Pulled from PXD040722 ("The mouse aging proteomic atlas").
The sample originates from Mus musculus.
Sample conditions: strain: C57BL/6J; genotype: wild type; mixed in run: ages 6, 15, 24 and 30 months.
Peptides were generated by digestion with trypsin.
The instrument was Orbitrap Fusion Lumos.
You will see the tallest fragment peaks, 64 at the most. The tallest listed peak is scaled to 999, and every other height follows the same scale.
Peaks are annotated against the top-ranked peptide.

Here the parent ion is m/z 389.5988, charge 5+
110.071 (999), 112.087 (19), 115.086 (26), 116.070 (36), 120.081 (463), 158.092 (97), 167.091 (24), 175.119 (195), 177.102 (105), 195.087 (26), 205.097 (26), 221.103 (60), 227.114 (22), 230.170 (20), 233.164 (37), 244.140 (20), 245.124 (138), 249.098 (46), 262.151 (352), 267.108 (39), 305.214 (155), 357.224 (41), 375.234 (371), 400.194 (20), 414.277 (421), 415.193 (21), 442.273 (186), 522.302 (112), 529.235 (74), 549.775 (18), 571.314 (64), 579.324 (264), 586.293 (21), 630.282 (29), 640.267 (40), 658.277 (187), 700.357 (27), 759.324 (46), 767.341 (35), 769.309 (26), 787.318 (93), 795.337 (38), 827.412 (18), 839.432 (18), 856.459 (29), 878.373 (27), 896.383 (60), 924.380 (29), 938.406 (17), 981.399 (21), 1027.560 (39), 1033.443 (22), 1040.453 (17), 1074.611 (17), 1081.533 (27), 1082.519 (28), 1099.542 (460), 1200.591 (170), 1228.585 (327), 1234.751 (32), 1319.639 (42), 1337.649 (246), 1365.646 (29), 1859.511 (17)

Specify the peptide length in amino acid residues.
Residue count: 13.

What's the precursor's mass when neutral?
1942.958 Da. Working: subtract the proton mass 1.00728 from the m/z, then multiply by 5.

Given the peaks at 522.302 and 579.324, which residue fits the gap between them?
It works out to 57.022, which fits glycine (G) (residue mass 57.021).

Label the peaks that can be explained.
- y1, 175.119
- y2, 262.151
- y3, 375.234
- y4, 522.302
- y5, 579.324
- b1, 442.273
- b2, 571.314
- b3, 700.357
- b4, 856.459
- b6, 1099.542
- b7, 1228.585
- b8, 1365.646
- y1-NH3, 158.092
- y2-H2O, 244.140
- y2-NH3, 245.124
- y3-H2O, 357.224
- y7-H2O, 827.412
- b4-NH3, 839.432
- b6-H2O, 1081.533
- b6-NH3, 1082.519
- a1, 414.277
- a7, 1200.591
- a8, 1337.649
- internal HG-CO, 167.091
- internal GF-CO, 177.102
- internal HG, 195.087
- internal GF, 205.097
- internal EH-H2O, 249.098
- internal EH, 267.108
- internal RQD, 400.194
- internal EER, 415.193
- internal ERQD, 529.235
- H immonium, 110.071
- R-NH3 immonium, 112.087
- F immonium, 120.081
- intact tag, 305.214

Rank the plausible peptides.
- (tmtpro)-HEERQDEHGFISR	0.99

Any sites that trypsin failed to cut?
After R4; 1 in total.

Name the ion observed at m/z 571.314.
Ion b2 is the peak at m/z 571.314: the first 2 residues (HE), charge 1+.

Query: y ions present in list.
y1, y2, y3, y4 and y5.